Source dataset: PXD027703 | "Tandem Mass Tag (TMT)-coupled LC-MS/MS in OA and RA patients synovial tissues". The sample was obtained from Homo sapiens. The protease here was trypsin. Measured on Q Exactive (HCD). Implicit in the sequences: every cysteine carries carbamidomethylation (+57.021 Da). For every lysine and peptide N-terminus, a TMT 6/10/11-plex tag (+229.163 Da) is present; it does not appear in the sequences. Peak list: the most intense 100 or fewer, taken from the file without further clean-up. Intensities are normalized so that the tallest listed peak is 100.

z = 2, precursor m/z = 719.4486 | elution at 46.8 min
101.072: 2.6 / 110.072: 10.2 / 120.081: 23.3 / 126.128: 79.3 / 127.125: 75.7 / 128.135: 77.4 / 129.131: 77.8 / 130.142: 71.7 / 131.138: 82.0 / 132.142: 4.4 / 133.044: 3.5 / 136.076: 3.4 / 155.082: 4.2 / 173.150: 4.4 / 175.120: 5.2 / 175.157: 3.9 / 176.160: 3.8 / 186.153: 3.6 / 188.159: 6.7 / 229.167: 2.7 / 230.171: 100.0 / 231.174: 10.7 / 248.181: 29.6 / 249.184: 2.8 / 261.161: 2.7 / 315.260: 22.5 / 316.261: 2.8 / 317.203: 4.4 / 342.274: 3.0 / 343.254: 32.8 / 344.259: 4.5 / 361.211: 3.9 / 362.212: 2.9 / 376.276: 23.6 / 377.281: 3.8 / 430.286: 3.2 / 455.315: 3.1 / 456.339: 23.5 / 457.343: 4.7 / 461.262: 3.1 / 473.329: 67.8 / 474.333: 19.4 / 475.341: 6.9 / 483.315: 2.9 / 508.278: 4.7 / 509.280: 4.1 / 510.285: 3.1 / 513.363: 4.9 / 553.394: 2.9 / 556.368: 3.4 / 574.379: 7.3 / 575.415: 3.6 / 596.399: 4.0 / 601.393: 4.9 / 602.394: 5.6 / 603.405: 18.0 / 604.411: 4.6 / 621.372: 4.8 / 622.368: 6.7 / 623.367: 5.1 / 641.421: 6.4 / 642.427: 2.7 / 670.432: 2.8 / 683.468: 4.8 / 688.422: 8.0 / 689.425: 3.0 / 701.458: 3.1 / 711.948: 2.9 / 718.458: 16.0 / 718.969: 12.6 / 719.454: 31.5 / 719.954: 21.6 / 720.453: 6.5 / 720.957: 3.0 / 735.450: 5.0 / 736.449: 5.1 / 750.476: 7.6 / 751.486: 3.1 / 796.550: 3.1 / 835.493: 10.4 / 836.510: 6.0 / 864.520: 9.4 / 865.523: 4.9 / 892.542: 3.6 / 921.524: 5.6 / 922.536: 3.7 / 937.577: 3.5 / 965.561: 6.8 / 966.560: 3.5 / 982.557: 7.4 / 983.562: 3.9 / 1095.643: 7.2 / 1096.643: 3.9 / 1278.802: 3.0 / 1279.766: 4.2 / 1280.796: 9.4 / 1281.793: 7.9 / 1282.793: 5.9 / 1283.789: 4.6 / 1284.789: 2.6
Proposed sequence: ILFFNTPK
Match confidence: confident
Molecular formula: C65[13C]8H114N12[15N]2O15 | Monoisotopic mass: 1436.8797 Da | Matched intensity: 73% | Backbone bonds with an ion: 7 of 7 | From protein: 26S proteasome non-ATPase regulatory subunit 8 (PSMD8, P48556) | Residues: 290-297 | Protein's organism: Homo sapiens
Assignments:
120.081  F immonium
126.128  reporter ion
127.125  reporter ion
128.135  reporter ion
129.131  reporter ion
130.142  reporter ion
131.138  reporter ion
132.142  reporter ion isotope
230.171  tag ion
231.174  tag ion isotope
261.161  int LF
315.260  a1
316.261  a1 isotope
343.254  b1
344.259  b1 isotope
376.276  y1
377.281  y1 isotope
455.315  y2-H2O
456.339  b2
457.343  b2 isotope
473.329  y2
474.333  y2 isotope
475.341  y2 2nd isotope
556.368  y3-H2O
574.379  y3
575.415  a3
603.405  b3
604.411  b3 isotope
688.422  y4
689.425  y4 isotope
750.476  b4
835.493  y5
864.520  b5
865.523  b5 isotope
937.577  a6
965.561  b6
966.560  b6 isotope
982.557  y6
983.562  y6 isotope
1095.643  y7
1096.643  y7 isotope